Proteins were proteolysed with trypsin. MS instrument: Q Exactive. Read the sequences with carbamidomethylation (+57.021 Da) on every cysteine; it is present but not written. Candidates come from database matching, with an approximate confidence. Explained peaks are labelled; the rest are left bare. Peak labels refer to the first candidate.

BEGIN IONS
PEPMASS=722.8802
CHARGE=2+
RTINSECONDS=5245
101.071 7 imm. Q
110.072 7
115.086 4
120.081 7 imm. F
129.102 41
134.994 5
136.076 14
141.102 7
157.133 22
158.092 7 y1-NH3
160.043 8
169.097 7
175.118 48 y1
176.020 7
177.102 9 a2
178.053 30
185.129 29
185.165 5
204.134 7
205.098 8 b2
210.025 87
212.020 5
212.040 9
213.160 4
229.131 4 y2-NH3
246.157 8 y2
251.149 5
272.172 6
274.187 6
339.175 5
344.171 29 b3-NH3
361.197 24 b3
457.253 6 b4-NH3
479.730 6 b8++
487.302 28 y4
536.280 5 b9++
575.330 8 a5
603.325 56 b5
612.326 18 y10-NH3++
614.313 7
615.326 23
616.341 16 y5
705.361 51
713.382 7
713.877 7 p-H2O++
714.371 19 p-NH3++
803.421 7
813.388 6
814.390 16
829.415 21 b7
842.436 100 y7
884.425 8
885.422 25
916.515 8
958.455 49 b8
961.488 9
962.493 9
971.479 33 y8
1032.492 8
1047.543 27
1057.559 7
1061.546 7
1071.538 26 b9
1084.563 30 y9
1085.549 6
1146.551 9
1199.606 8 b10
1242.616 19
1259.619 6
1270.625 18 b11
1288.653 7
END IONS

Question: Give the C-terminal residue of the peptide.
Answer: Residue: arginine (R).

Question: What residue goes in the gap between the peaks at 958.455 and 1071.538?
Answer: The step is 113.083; leucine or isoleucine (L/I) has residue mass 113.084 and matches it.

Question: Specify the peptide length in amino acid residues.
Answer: It contains 12 residues.

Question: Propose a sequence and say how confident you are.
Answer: GFRIEPEEIQAR, 99%

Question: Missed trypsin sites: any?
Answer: The sequence shows 1: after R3.